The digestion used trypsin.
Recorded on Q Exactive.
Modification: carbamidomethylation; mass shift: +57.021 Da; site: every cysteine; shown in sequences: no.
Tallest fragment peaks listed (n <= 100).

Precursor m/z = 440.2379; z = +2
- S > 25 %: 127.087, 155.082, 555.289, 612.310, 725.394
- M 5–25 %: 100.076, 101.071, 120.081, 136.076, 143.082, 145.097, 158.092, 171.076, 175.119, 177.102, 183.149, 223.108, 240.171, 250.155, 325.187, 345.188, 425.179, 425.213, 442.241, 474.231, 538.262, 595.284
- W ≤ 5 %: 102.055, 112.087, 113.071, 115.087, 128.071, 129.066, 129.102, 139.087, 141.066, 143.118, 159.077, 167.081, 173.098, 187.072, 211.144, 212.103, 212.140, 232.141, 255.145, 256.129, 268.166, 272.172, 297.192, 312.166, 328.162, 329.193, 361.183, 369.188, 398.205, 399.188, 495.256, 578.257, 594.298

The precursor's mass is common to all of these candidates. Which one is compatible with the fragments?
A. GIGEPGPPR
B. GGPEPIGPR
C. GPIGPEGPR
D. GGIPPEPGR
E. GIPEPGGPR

Pick C, GPIGPEGPR.

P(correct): 0.99
Explained peaks: y1 (175.12), y2 (272.17), y3 (329.19), y5 (555.29), y6 (612.31), y7 (725.39), b2 (155.08), b3 (268.17), b4 (325.19), y1-17 (158.09), y2-17 (255.15), y3-17 (312.17), y5-17 (538.26), y6-18 (594.30), y6-17 (595.28), b3-18 (250.16), a2 (127.09), a3 (240.17), a4 (297.19), int EG-28 (159.08), int PI-28 (183.15), int EG (187.07), int PI (211.14), imm. E (102.06), imm. R-17 (112.09)